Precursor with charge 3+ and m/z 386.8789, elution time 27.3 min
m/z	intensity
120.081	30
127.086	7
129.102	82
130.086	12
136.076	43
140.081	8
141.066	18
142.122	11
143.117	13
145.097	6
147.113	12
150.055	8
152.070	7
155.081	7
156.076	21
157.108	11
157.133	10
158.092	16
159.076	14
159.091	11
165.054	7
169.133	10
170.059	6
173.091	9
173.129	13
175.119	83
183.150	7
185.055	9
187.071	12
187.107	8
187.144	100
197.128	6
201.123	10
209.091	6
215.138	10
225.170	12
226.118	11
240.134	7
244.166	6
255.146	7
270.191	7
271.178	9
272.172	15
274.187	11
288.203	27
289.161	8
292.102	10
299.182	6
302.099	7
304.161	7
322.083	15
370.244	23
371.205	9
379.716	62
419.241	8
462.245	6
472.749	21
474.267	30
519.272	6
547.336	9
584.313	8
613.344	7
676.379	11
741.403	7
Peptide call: TLADQRGLER
Reliability: medium
Not ruled out: TLADQRGIER (very low)
Measured neutral mass: 1157.615 Da
Matched peaks (top candidate):
m/z 187.144: a2+
m/z 175.119: y1+
m/z 379.716: y6++
m/z 474.267: y4+
m/z 472.749: y8++
m/z 158.092: y1-NH3+
m/z 157.108: y1-H2O+
m/z 215.138: b2+
m/z 371.205: y6-NH3++
m/z 613.344: y5-NH3+
m/z 304.161: y2+
m/z 741.403: y6-NH3+
m/z 197.128: b2-H2O+

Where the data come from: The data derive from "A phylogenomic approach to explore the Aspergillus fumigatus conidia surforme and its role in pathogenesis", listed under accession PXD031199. Protease for the digest: trypsin. MS instrument: Q Exactive HF.